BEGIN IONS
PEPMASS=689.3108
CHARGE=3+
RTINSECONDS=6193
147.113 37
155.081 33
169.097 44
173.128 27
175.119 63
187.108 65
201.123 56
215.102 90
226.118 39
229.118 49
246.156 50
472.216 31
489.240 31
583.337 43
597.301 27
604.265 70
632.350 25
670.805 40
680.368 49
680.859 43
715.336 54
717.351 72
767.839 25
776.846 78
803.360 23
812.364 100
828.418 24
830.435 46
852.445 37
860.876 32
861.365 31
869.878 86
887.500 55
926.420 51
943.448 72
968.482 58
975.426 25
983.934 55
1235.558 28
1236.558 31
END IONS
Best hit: VDIDAPDVDVHGPDWHLK and a calcium ion in place of two protons (+37.947 Da), position not fixed by the fragments (prob. 90%)
Protein: Neuroblast differentiation-associated protein AHNAK (AHNAK, Q09666) | Organism: Homo sapiens | Measured neutral mass: 2064.911 Da
Ion assignments: 147.113 y1 | 155.081 GP internal | 169.097 AP internal | 187.108 a2 | 201.123 DI-CO internal | 215.102 b2 | 229.118 DI internal | 583.337 y4 | 670.805 y11^2 | 767.839 y13-H2O^2 | 776.846 y13^2 | 803.360 y14-H2O^2 | 812.364 y14^2 | 860.876 y15-H2O^2 | 861.365 y15-NH3^2 | 869.878 y15^2 | 926.420 y16^2 | 975.426 y17-NH3^2 | 983.934 y17^2

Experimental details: Species in the dataset: Homo sapiens and Mus musculus. Digestion: trypsin. Spectrometer: Q Exactive.